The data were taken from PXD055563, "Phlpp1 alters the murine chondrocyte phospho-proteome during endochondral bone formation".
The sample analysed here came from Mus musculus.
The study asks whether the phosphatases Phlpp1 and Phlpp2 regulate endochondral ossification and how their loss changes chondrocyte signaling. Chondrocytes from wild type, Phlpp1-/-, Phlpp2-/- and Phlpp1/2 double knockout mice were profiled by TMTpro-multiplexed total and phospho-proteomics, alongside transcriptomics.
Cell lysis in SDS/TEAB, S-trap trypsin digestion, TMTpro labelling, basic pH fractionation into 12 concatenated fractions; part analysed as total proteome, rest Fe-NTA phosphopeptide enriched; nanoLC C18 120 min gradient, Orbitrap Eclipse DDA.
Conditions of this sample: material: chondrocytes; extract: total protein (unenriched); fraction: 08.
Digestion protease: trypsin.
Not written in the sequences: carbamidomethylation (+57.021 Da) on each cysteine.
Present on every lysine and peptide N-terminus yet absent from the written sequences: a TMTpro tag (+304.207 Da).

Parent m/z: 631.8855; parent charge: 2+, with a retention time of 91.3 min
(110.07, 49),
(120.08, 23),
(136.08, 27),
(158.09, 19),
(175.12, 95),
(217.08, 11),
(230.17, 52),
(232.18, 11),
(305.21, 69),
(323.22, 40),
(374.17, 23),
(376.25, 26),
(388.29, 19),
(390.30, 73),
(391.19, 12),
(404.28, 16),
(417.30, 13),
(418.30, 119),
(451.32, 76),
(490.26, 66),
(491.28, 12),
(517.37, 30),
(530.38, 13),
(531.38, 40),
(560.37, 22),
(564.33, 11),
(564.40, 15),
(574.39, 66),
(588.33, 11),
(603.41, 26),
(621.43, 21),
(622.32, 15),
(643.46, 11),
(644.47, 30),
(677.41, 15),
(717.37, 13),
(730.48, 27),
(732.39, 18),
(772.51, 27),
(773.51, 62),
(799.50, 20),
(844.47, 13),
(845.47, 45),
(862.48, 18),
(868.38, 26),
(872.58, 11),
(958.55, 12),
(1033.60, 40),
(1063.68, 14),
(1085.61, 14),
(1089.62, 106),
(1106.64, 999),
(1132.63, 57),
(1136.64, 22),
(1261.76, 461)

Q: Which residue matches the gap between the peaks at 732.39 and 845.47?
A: Spacing 113.08 -> leucine or isoleucine (L/I), residue mass 113.08.

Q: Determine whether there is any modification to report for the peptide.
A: Nope.

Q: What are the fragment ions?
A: y1 at 175.12, y3 at 391.19, y4 at 490.26, y6 at 732.39, y7 at 845.47, b1 at 418.30, b2 at 531.38, b3 at 644.47, b4 at 773.51, b5 at 872.58, y1-NH3 at 158.09, y3-NH3 at 374.17, a1 at 390.30, whole tag at 305.21

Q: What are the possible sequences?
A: LLLEVSER
Posterior probability: 0.99

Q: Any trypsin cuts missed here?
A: No, none.